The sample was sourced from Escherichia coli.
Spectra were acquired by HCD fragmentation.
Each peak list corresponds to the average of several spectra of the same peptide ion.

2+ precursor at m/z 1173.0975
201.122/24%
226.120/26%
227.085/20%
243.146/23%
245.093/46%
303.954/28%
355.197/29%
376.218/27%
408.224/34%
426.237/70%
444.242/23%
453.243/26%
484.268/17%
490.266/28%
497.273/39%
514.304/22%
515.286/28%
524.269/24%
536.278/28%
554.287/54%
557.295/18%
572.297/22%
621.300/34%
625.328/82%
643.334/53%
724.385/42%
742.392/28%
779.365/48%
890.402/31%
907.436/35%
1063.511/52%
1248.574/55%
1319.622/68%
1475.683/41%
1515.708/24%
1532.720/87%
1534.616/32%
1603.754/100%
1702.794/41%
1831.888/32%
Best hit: SLATAAGAVAGGVAGQGVQSAMNKTQ - 99%
PTMs: none
Molecular formula: C96H165N31O35S
Matched intensity: 77%
Bond coverage: 16 of 25
Order taken from the database: S1-L2, A3-A5, G12-V13, G15-Q16, G17-V18, S20-A21, K24-Q26
Explained peaks:
376.218: y3
490.266: y4
621.300: y5
779.365: y7
907.436: y8
1063.511: y10
1248.574: y12
1319.622: y13
1475.683: y15
1532.720: y16
1603.754: y17
1702.794: y18
201.122: b2
444.242: b5
515.286: b6
572.297: b7
643.334: b8
742.392: b9
890.402: y8-NH3
1515.708: y16-NH3
355.197: b4-H2O
426.237: b5-H2O
497.273: b6-H2O
554.287: b7-H2O
625.328: b8-H2O
724.385: b9-H2O
243.146: NK internal